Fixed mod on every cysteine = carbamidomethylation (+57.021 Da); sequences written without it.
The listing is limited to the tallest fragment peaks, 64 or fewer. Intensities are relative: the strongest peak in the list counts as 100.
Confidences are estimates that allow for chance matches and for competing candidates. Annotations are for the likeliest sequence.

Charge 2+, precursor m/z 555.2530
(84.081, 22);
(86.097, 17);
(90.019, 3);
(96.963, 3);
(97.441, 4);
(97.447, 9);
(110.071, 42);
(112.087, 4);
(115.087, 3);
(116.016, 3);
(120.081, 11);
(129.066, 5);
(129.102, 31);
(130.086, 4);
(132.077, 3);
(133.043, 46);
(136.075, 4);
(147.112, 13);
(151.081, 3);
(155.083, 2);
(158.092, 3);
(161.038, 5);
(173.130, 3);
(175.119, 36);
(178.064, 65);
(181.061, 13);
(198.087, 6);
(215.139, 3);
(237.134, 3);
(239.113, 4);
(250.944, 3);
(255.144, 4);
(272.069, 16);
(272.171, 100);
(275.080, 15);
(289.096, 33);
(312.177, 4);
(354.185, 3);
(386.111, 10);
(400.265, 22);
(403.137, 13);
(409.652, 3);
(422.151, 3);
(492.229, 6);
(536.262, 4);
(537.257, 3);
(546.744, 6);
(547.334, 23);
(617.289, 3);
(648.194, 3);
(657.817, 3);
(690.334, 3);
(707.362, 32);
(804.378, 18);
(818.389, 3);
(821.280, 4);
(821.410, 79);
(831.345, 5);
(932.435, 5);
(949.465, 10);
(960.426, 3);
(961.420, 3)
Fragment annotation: immonium K-NH3 = 84.08 | immonium R-NH3 = 112.09 | immonium F = 120.08 | a1 = 133.04 | y1-NH3 = 158.09 | y1 = 175.12 | y2-NH3 = 255.14 | b2-NH3 = 272.07 | y2 = 272.17 | internal NC = 275.08 | b2 = 289.10 | y5^2 = 354.19 | b3-NH3 = 386.11 | y3 = 400.27 | b3 = 403.14 | internal NCF = 422.15 | parent-NH3^2 = 546.74 | y4 = 547.33 | y5-NH3 = 690.33 | y5 = 707.36 | y6-NH3 = 804.38 | y6 = 821.41 | y7-NH3 = 932.44 | y7 = 949.47
Leading candidate: CQNCFKPR
Confidence: confident, 99%
Mods: only the fixed ones | Elemental formula: C45H72N16O13S2 | Precursor error: +0.7 ppm | Intensity explained: 63% | Cleavages seen: 7 of 7 | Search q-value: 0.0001 | Measured neutral mass: 1108.491 Da | Stretches of unproven order: none

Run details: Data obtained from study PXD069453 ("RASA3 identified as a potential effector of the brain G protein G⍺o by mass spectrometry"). Organism(s): Mus musculus. Recorded for this sample: material: whole brain lysate immunoprecipitate; treatment: control IgG IP; extract: gel plug in-gel tryptic digest. The proteins were cleaved with trypsin. Peptides were fragmented with HCD and the spectra were recorded on Q Exactive Plus.